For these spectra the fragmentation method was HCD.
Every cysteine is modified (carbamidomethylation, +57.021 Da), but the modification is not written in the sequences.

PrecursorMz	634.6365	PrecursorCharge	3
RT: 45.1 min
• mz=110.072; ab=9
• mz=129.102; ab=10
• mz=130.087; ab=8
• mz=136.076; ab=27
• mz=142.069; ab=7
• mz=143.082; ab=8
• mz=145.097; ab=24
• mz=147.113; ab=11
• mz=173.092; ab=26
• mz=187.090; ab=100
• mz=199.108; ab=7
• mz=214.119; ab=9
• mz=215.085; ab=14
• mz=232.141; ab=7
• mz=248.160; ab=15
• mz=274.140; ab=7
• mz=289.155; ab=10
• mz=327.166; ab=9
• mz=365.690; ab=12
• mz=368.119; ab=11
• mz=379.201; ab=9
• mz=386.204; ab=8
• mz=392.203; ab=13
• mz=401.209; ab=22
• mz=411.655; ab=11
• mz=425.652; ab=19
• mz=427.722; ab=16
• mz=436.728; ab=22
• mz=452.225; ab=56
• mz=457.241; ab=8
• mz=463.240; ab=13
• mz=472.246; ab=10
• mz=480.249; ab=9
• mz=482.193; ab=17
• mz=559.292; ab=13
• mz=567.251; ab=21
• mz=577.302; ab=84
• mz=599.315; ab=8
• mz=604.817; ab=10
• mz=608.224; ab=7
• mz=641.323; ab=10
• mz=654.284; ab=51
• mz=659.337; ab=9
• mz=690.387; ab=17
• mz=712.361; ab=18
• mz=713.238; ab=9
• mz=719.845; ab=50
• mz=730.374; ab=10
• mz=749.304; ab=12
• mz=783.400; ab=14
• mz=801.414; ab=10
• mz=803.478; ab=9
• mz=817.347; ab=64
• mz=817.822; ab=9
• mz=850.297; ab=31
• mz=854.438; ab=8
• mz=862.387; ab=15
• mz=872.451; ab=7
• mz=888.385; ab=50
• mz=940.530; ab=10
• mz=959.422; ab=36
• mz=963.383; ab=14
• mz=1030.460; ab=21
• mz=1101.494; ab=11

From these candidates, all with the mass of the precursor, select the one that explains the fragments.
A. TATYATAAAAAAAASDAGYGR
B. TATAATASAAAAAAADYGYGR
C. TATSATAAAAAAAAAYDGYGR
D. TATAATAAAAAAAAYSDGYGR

D. Matched b and y ion counts: 4 for A, 4 for B, 5 for C and 15 for D.

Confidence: very high
Assignments: 232.141 = y2 | 452.225 = y4 | 567.251 = y5 | 654.284 = y6 | 817.347 = y7 | 888.385 = y8 | 959.422 = y9 | 1030.460 = y10 | 1101.494 = y11 | 173.092 = b2 | 274.140 = b3 | 659.337 = b8 | 730.374 = b9 | 801.414 = b10 | 872.451 = b11 | 327.166 = b4-H2O | 641.323 = b8-H2O | 712.361 = b9-H2O | 783.400 = b10-H2O | 854.438 = b11-H2O | 145.097 = a2 | 143.082 = AA internal | 214.119 = AAA internal | 136.076 = immonium Y